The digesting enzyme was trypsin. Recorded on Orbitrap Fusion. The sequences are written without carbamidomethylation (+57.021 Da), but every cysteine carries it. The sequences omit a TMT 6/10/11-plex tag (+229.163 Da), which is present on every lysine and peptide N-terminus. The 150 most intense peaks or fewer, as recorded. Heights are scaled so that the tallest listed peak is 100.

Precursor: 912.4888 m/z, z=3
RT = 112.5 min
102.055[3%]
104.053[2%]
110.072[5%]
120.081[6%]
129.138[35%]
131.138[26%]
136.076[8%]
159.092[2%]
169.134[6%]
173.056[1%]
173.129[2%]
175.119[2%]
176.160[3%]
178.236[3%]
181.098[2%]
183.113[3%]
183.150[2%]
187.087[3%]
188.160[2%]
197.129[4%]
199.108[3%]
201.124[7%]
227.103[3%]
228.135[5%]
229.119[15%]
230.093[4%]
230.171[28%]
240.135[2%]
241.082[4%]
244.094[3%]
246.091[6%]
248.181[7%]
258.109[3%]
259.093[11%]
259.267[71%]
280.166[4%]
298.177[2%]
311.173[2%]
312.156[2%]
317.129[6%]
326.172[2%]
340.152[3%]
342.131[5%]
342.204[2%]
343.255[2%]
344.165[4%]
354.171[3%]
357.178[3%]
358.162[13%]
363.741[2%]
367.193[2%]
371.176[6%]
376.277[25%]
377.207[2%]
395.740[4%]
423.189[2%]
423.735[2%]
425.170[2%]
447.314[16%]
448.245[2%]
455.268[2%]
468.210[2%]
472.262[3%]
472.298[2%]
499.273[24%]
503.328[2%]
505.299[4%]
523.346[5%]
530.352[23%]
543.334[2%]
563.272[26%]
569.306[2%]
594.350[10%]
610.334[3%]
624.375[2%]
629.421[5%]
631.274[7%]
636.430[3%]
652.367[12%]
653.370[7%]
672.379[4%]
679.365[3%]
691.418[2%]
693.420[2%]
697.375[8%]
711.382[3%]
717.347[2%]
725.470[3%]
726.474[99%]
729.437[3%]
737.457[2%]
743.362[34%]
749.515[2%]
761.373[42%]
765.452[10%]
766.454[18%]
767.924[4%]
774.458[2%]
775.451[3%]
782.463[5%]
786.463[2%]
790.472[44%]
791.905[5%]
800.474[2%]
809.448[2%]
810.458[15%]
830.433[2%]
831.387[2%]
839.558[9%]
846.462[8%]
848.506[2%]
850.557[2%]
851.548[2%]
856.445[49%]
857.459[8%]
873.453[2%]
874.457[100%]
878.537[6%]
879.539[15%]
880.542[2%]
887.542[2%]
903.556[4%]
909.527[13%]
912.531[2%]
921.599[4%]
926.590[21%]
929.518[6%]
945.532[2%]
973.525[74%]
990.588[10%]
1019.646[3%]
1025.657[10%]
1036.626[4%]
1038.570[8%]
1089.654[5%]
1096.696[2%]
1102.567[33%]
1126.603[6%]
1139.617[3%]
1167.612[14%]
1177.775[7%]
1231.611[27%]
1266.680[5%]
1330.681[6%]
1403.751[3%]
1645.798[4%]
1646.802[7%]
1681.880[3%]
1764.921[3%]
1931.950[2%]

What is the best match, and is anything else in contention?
{"M[+15.9949]ADPTIVEEVMNAVSIPVM[+15.9949]AK": 0.99}

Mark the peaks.
376.28 -> y1, 447.31 -> y2, 594.35 -> y3, 693.42 -> y4, 790.47 -> y5, 395.74 -> y5++, 903.56 -> y6, 990.59 -> y7, 1089.65 -> y8, 1038.57 -> y17++, 377.21 -> b1, 448.25 -> b2, 563.27 -> b3, 761.37 -> b5, 874.46 -> b6, 973.53 -> b7, 1102.57 -> b8, 1231.61 -> b9, 1330.68 -> b10, 1646.80 -> b13, 530.35 -> y3-CH4SO, 629.42 -> y4-CH4SO, 726.47 -> y5-CH4SO, 363.74 -> y5-CH4SO++, 839.56 -> y6-CH4SO, 926.59 -> y7-CH4SO, 1025.66 -> y8-CH4SO, 1096.70 -> y9-CH4SO, 873.45 -> y14-NH3++, 499.27 -> b3-CH4SO, 697.38 -> b5-CH4SO, 743.36 -> b5-H2O, 810.46 -> b6-CH4SO, 856.45 -> b6-H2O, 909.53 -> b7-CH4SO, 1167.61 -> b9-CH4SO, 1266.68 -> b10-CH4SO, 1681.88 -> b14-CH4SO, 846.46 -> a6, 945.53 -> a7, 169.13 -> internal PV-CO, 173.13 -> internal SI-CO, 181.10 -> internal PT-H2O, 183.11 -> internal SI-H2O, 197.13 -> internal PV, 199.11 -> internal PT, 201.12 -> internal SI, 229.12 -> internal VE, 241.08 -> internal EE-H2O, 246.09 -> internal MN, 259.09 -> internal EE, 280.17 -> internal SIP-H2O, 298.18 -> internal SIP, 317.13 -> internal MNA, 340.15 -> internal VEE-H2O, 342.20 -> internal IVE, 344.17 -> internal PVM[+15.9949], 358.16 -> internal VEE, 102.06 -> imm E, 104.05 -> imm M, 230.17 -> whole tag, 129.14 -> reporter, 131.14 -> reporter

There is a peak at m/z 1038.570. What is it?
The peak at m/z 1038.570 is y17++: the last 17 residues (TIVEEVMNAVSIPVMAK), charge 2+.